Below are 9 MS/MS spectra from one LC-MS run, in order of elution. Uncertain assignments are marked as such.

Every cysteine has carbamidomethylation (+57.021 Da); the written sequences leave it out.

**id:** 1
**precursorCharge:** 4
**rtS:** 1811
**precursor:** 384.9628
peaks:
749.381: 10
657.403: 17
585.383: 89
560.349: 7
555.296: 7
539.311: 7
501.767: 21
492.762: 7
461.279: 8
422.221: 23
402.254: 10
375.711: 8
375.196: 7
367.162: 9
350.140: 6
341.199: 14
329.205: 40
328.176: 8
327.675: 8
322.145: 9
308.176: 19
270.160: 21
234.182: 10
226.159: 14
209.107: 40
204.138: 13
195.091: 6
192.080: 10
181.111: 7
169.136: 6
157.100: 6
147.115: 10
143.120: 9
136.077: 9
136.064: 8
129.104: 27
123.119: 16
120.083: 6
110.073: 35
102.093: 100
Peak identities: {"y1 +K": 147.115, "y2 +G": 204.138, "y3 +H": 341.199, "y5 +VD": 555.296, "y7 +GH": 749.381, "y7 2+": 375.196, "y10 2+ +GT[Dehydrated]I": 501.767, "b2 +AH": 209.107, "b3 +V": 308.176, "b4 +N": 422.221, "y1-H2O": 129.104, "y10-H2O 2+": 492.762, "a2": 181.111, "immonium H": 110.073}
Proposed sequence: AHVNIGT[Dehydrated]IGHVDHGK
Confidence: good

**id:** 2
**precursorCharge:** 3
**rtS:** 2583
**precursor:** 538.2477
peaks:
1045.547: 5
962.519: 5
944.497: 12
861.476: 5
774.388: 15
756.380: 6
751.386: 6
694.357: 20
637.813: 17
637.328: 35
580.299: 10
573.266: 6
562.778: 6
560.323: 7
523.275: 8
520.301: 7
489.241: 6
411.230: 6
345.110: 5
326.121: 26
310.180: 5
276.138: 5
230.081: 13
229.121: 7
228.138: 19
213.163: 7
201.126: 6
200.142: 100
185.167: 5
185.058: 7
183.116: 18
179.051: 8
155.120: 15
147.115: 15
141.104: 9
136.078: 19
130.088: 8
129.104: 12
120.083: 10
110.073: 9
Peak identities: {"y5": 573.266, "y9 2+": 489.241, "y10 2+ +F": 562.778, "b3 +DDN": 345.110, "immonium H": 110.073, "immonium F": 120.083, "immonium Y": 136.078}
Proposed sequence: DDNAAFGAYLHM[Oxidation]GGR picked at isotope +2
Confidence: tentative

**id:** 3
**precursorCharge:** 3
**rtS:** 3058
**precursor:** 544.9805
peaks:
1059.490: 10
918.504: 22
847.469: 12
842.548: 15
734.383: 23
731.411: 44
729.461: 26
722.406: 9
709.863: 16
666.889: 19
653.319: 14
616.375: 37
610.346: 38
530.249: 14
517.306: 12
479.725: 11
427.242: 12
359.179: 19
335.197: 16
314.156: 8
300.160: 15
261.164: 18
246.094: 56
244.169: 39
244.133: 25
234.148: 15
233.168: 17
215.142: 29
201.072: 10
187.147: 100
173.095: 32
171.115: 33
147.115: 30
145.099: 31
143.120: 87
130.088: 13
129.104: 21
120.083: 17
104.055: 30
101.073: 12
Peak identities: {"y1 +K": 147.115, "y2 +S": 234.148, "y3 +T": 335.197, "y10 2+": 610.346, "y11 2+ +I": 666.889, "y12 2+ +E": 731.411, "b2 +GL": 171.115, "b3 +E": 300.160, "y1-H2O": 129.104, "y1-NH3": 130.088, "y12-H2O 2+": 722.406, "a2": 143.120, "immonium F": 120.083}
Proposed sequence: GLEIPREEIFITSK picked at isotope +1
Confidence: good

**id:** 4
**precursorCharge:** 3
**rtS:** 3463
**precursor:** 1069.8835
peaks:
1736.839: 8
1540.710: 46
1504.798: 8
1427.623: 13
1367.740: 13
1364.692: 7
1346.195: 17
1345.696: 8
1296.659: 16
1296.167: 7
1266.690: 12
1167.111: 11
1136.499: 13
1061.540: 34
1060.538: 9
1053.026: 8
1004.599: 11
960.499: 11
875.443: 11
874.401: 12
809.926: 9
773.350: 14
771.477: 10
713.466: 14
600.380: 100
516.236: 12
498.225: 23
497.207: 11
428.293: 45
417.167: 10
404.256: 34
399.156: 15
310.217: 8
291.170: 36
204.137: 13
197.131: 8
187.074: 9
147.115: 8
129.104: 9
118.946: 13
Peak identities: {"y1 +K": 147.115, "y4 +PIA": 428.293, "y7 +TEI": 771.477, "y22 2+": 1167.111, "y24 2+ +CV": 1296.659, "y25 2+ +V": 1346.195, "b2 +AD": 187.074, "b4 +ET": 417.167, "b5 +V": 516.236, "b8 +VCV": 874.401, "y1-H2O": 129.104, "b4-H2O": 399.156, "b5-H2O": 498.225}
Proposed sequence: ADETVVCVFTGN[Deamidated]GLKDPDTAMNVTEIPIAK picked at isotope +1
Confidence: tentative
Competing matches: ADETVVCVFTGNGLKDPDTAMNVTEIPIAK picked at isotope +2 (speculative); ADETVVCVFTGNGLKDPDTAMN[Deamidated]VTEIPIAK picked at isotope +1 (speculative)

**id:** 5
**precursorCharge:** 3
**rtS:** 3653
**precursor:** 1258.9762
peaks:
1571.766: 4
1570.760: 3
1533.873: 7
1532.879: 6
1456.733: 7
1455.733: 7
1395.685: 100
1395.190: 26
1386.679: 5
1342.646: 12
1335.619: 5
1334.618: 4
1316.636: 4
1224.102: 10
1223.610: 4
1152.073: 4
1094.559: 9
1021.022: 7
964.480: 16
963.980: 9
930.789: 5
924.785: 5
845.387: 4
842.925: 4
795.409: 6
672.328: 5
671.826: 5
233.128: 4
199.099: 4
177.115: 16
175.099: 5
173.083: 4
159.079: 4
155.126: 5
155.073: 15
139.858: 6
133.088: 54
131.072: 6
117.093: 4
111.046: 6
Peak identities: {"y11": 1342.646, "y11 2+": 671.826, "y13 +LD": 1570.760, "y17 2+": 963.980, "y27 2+": 1571.766, "y9-NH3": 1094.559, "y11 2+ 13C": 672.328, "y17 2+ 13C": 964.480}
Proposed sequence: IKNYLKQEVYSNEHTGDALLDACINYIQFADK picked at isotope +1
Confidence: tentative

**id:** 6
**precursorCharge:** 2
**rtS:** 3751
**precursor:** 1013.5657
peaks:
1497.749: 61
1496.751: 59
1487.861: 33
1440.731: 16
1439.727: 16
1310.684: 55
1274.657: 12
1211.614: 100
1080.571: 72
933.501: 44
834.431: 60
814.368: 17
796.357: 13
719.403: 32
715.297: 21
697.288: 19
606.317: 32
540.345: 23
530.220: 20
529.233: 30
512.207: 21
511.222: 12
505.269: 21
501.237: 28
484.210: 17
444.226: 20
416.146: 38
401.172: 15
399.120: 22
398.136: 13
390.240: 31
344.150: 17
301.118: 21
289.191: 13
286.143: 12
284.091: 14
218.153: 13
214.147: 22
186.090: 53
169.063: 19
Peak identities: no assignments
Proposed sequence: unknown

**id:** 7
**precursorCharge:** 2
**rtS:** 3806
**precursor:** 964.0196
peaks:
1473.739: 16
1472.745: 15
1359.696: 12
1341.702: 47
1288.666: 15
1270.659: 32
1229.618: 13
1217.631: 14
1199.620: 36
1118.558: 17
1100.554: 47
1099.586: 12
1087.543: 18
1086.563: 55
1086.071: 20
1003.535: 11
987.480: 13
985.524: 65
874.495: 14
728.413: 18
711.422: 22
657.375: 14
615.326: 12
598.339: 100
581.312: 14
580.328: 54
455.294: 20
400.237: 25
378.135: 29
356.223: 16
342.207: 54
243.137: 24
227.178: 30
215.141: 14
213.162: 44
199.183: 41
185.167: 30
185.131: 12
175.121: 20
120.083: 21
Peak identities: no assignments
Proposed sequence: not identified

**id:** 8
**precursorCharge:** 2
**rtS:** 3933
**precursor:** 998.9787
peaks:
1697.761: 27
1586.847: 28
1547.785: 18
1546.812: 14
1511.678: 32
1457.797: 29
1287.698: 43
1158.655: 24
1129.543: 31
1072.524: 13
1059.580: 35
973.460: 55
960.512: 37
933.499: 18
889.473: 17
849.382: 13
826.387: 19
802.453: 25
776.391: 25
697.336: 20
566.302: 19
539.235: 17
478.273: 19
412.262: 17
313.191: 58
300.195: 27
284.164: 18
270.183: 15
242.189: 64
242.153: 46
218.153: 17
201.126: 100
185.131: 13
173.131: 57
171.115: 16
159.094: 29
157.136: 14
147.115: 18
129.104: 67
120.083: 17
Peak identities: {"y1 +K": 147.115, "y2 +A": 218.153, "y5 +SNF": 566.302, "y6 +M": 697.336, "y7 +E": 826.387, "y8 +F": 973.460, "y9 +V": 1072.524, "y10 +G": 1129.543, "y14": 1511.678, "y15 +W": 1697.761, "y15 2+": 849.382, "b2 +TV": 201.126, "b3 +V": 300.195, "y1-H2O": 129.104, "a2": 173.131, "immonium F": 120.083, "immonium W": 159.094}
Proposed sequence: TVVWN[Ammonia-loss]GPMGVFEMSNFAK
Confidence: fair

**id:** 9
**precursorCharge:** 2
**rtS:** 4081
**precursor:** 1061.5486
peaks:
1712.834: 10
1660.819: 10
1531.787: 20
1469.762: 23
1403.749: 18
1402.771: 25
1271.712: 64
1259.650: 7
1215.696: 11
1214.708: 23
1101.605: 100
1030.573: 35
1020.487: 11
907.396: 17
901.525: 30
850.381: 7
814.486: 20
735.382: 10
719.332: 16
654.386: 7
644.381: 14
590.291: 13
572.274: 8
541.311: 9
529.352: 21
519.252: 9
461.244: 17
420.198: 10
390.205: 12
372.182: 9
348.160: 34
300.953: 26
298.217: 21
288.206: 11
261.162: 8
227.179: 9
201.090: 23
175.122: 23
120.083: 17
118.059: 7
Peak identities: {"y1 +R": 175.122, "y2 +I": 288.206, "y4 +QL": 529.352, "y5 +D": 644.381, "y7 +GL": 814.486, "y8 +S": 901.525, "y9 +E": 1030.573, "y10 +A": 1101.605, "y11 +I": 1214.708, "y12 +G": 1271.712, "y13 +M": 1402.771, "y14 +E": 1531.787, "y15 +E": 1660.819, "b2 +AE": 201.090, "b3 +F": 348.160, "b4 +L": 461.244, "b5 +E": 590.291, "b6 +E": 719.332, "b7 +M": 850.381, "b8 +G": 907.396, "b9 +I": 1020.487, "b5-H2O": 572.274, "int LI": 227.179, "int FL": 261.162, "int LEE": 372.182, "int EFL": 390.205, "int EFLE": 519.252, "immonium F": 120.083}
Proposed sequence: AEFLEEMGIAESGLDQLIR picked at isotope +1
Confidence: firm

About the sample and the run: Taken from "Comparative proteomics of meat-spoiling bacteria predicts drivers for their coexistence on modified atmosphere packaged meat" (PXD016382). Sample details: material: bacterial cells; medium: meat simulation medium; time: exponential growth phase. Protein cleavage by trypsin. Fragmentation was carried out by HCD, with Q Exactive HF-X as the instrument.